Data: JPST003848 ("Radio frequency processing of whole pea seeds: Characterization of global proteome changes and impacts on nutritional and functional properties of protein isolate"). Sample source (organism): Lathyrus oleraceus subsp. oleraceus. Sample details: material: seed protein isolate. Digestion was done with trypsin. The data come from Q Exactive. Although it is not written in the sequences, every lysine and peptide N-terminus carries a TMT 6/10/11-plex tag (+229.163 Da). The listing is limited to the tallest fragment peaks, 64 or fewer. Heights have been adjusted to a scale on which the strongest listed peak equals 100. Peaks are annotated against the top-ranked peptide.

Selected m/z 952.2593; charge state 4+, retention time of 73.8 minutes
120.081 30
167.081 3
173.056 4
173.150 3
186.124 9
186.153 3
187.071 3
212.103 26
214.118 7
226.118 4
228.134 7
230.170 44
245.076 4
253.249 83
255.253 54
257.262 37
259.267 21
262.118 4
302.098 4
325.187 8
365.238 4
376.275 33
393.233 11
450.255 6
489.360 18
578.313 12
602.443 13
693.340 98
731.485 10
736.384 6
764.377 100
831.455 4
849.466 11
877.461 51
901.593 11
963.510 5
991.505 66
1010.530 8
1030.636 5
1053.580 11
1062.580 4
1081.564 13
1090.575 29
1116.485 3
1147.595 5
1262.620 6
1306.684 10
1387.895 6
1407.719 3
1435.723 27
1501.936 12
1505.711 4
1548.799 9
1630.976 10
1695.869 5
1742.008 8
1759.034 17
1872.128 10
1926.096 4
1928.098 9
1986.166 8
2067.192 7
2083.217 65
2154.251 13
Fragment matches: {"120.081": "Imm-F", "173.056": "int. GD", "186.124": "int. NV-CO", "187.071": "int. DA", "212.103": "int. PN", "214.118": "int. NV", "228.134": "int. IN", "230.170": "intact tag", "245.076": "int. DE", "262.118": "int. GGF", "302.098": "int. GDE", "325.187": "int. PNI", "365.238": "a_1", "376.275": "y_1", "393.233": "b_1", "450.255": "b_2", "489.360": "y_2", "578.313": "b_3", "602.443": "y_3", "693.340": "b_4", "731.485": "y_4", "736.384": "a_5", "764.377": "b_5", "849.466": "a_6", "877.461": "b_6", "901.593": "y_6", "963.510": "a_7", "991.505": "b_7", "1030.636": "y_7", "1062.580": "a_8", "1090.575": "b_8", "1147.595": "b_9", "1262.620": "b_10", "1387.895": "y_8", "1501.936": "y_9", "1505.711": "b_13", "1630.976": "y_10", "1742.008": "y_11-NH3", "1759.034": "y_11", "1872.128": "y_12", "1986.166": "y_13", "2083.217": "y_14", "2154.251": "y_15"}
Plausible peptides:
* YGQDAINVGDEGGFAPNIQENKEGLELLK - 99%
Modified residues: only the fixed ones | Theoretical neutral mass: 3805.0143 Da | Intensity explained: 71% | Bond coverage: 25 of 28 | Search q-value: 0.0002 | Precursor neutral mass: 3805.008 Da